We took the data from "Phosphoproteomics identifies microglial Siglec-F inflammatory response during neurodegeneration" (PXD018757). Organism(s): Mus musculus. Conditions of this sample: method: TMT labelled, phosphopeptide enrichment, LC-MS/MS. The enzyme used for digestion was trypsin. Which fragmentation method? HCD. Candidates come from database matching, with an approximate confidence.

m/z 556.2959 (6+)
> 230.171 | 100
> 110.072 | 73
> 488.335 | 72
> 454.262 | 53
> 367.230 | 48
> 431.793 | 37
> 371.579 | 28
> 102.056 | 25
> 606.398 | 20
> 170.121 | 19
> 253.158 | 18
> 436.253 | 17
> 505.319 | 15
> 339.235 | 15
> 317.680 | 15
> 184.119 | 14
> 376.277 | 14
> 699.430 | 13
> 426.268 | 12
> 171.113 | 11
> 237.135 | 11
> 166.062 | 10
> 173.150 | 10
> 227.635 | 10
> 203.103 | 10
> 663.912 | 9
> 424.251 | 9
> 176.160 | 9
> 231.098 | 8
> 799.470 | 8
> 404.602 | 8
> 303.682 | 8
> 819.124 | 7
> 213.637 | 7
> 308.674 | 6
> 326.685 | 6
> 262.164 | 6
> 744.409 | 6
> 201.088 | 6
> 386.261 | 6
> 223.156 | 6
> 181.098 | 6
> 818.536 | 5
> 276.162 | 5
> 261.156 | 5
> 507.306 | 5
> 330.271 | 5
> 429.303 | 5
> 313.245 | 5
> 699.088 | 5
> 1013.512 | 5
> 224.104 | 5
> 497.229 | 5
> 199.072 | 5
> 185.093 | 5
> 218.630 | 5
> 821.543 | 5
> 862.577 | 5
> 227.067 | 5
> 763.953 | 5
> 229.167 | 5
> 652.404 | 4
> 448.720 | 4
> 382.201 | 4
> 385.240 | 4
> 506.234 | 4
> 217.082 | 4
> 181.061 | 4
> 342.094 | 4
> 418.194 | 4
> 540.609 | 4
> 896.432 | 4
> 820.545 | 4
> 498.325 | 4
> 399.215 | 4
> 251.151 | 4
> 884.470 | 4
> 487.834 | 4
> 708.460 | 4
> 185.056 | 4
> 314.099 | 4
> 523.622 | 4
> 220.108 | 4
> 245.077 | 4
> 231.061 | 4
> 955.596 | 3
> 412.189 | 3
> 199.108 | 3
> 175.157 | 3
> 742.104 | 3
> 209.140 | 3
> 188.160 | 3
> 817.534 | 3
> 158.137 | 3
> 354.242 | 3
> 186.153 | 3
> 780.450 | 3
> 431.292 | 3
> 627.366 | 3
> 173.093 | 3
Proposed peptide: [TMT6plex]-HSPTEDDES[Phospho]AK[TMT6plex]AEADVHLK[TMT6plex]EK[TMT6plex], 0.70 / [TMT6plex]-HSPT[Phospho]EDDESAK[TMT6plex]AEADVHLK[TMT6plex]EK[TMT6plex], 0.25
Neutral mass: 3331.732 Da
Annotation for the leading candidate: 230.171: whole tag, 110.072: imm. H, 488.335: y4^2, 454.262: b2, 367.230: b1, 431.793: y3^2, 371.579: y5^3, 102.056: imm. E, 606.398: y6^2, 436.253: b2-H2O, 505.319: y2, 339.235: a1, 317.680: b4-H2O^2, 184.119: b1^2, 376.277: y1, 699.430: y8^2, 426.268: a2, 171.113: internal-PT-CO, 237.135: internal-VH, 227.635: b2^2, 203.103: internal-TE-CO, 663.912: y7^2, 231.098: internal-TE, 799.470: y10^2, 404.602: y6^3, 326.685: b4^2, 201.088: internal-AE, 223.156: internal-HL-CO, 181.098: internal-PT-H2O, 276.162: b3^2, 429.303: internal-AK[TMT6plex], 497.229: b7-H2O^2, 185.093: internal-SP, 218.630: b2-H2O^2, 862.577: y3, 227.067: internal-ED-H2O, 763.953: y9^2, 652.404: y11^3, 448.720: b6^2, 382.201: b5-H2O^2, 506.234: b7^2, 217.082: internal-ED-CO, 896.432: b6, 251.151: internal-HL, 245.077: internal-ED, 231.061: internal-DD, 199.108: internal-PT, 209.140: internal-VH-CO, 173.093: internal-AE-CO